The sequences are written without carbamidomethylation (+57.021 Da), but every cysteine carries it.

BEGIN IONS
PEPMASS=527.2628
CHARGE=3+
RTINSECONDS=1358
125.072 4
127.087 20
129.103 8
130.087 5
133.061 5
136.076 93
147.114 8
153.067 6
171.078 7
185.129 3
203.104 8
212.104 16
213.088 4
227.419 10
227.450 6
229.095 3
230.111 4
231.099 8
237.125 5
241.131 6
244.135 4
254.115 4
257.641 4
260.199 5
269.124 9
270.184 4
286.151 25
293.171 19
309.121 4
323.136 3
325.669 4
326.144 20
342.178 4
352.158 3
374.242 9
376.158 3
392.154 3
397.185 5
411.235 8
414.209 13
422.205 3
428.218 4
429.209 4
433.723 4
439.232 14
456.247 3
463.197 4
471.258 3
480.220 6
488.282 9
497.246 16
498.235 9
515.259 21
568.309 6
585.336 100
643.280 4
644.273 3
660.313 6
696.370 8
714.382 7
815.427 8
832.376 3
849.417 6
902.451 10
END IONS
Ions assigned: [(129.103, "y1-H2O"), (130.087, "y1-NH3"), (136.076, "Imm-Y"), (147.114, "y1"), (203.104, "TE-CO internal"), (212.104, "PN internal"), (213.088, "TE-H2O internal"), (229.095, "NN internal"), (231.099, "TE internal"), (260.199, "y2"), (269.124, "b2-NH3"), (286.151, "b2"), (293.171, "y5++"), (326.144, "PNN internal"), (342.178, "NNL internal"), (374.242, "y3"), (397.185, "b3-NH3"), (414.209, "b3"), (439.232, "PNNL internal"), (471.258, "y4-NH3"), (488.282, "y4"), (497.246, "b4-H2O"), (498.235, "b8++"), (515.259, "b4"), (568.309, "y5-NH3"), (585.336, "y5"), (660.313, "b5-H2O"), (696.370, "y6-H2O"), (714.382, "y6"), (815.427, "y7"), (902.451, "y8")]
Putative peptide: NK(+43.01)QTYSTEPNNLK
Posterior probability: 80%
Close rivals: (+43.01)-NKQTYSTEPNNLK (10%)
Same sequence; the site is what is uncertain.
Organism: Homo sapiens | Neutral mass: 1578.767 Da

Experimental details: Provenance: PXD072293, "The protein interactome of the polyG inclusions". Taxon: Homo sapiens. The study identifies proteins associated with polyG intranuclear inclusions, relevant to neuronal intranuclear inclusion disease. HEK293T cells expressing nuclear-localized polyG–EGFP were lysed and the inclusions were purified by differential centrifugation and high-salt and sarcosyl washes, then analysed by proteomics. Sample conditions: strain: HEK293T; material: cells; genotype: nuclear polyG-EGFP overexpression; treatment: transfection with polyG-EGFP plasmid; time: 48 hours post transfection; extract: purified sarcosyl-insoluble inclusion fraction. Cleaved with trypsin. Setup: timsTOF Pro, HCD.